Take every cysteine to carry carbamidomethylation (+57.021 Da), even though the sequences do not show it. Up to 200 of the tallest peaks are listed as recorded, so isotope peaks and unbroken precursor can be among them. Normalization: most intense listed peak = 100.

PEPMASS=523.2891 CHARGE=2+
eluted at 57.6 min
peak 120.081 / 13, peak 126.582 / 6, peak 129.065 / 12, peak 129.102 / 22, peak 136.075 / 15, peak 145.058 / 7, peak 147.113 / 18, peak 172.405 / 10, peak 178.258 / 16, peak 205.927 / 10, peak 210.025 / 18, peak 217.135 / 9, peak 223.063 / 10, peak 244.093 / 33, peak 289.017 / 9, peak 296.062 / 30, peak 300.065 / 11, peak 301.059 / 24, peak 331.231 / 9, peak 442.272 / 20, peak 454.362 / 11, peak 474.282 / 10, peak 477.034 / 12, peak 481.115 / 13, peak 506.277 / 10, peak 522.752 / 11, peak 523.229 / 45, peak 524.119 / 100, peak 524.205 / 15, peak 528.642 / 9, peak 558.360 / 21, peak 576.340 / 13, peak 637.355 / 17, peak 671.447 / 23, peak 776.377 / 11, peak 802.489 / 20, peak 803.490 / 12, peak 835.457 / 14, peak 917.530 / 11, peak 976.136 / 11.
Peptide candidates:
#1 AGDMLNLALK, 0.99
Modifications: none
Chemical formula: C45H80N12O14S
Calculated mass: 1044.5638 Da
Precursor error: -0.1 ppm
Backbone bonds with an ion: 6 of 9
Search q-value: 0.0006
Source protein: Peroxisomal membrane protein PEX13 (Pex13, Q9D0K1)
Organism: Mus musculus
Residues the ladder does not order: A1-G2, N6-L7, A8-L9
Peak labels: 129.07 b2, 129.10 y1-18, 147.11 y1, 244.09 b3, 331.23 y3, 558.36 y5, 671.45 y6, 802.49 y7, 803.49 y7+i, 917.53 y8

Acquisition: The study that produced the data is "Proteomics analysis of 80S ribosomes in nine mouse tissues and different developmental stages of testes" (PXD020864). Species of origin: Mus musculus. Experimental condition: material: testis; time: adult; extract: 80S ribosome (monosome) proteins. For digestion, trypsin was used. Instrument: Orbitrap Fusion Lumos; fragmentation: HCD.